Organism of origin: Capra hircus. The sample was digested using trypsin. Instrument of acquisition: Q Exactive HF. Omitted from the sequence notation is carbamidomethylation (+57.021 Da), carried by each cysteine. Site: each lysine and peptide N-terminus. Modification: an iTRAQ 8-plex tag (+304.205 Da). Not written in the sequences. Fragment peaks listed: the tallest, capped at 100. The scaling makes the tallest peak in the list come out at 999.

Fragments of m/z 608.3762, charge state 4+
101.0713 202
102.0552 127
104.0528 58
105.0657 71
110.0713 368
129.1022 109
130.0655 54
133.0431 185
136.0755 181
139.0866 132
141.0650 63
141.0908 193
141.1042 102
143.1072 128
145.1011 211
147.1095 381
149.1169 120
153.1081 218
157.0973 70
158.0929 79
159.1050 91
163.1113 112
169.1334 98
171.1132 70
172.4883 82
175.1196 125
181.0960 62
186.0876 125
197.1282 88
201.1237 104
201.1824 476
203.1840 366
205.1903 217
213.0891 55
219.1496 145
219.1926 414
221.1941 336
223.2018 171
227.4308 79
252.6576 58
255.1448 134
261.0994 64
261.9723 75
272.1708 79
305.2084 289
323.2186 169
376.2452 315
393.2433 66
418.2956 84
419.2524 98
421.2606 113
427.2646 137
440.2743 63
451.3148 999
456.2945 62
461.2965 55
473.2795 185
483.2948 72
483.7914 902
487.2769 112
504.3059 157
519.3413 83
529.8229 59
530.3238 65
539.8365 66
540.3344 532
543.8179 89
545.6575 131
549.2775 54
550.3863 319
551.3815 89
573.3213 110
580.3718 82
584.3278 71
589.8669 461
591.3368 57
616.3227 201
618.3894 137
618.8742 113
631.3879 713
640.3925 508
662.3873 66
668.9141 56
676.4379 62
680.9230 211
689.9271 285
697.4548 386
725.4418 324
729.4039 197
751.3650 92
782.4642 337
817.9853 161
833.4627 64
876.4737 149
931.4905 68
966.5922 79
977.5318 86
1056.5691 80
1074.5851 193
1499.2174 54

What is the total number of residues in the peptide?
14 amino acid residues.

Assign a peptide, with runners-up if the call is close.
NKDIVTVANAVFVK [very high, 99%]

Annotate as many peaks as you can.
- whole tag, 305.21
- b1, 419.25
- y1, 451.31
- b3++, 483.79
- b4++, 540.33
- y2, 550.39
- b5++, 589.87
- b6-H2O++, 631.39
- b6++, 640.39
- b7-H2O++, 680.92
- b7++, 689.93
- y3, 697.45
- b8++, 725.44
- b9++, 782.46
- b10++, 817.99
- b3, 966.59
Probably co-isolated: AQSCPTFLCALPR [z=3] - y1 175.12, y2 272.17, b2 504.31, b3 591.34, y5 616.32, y6 729.40, b4 751.37, y7 876.47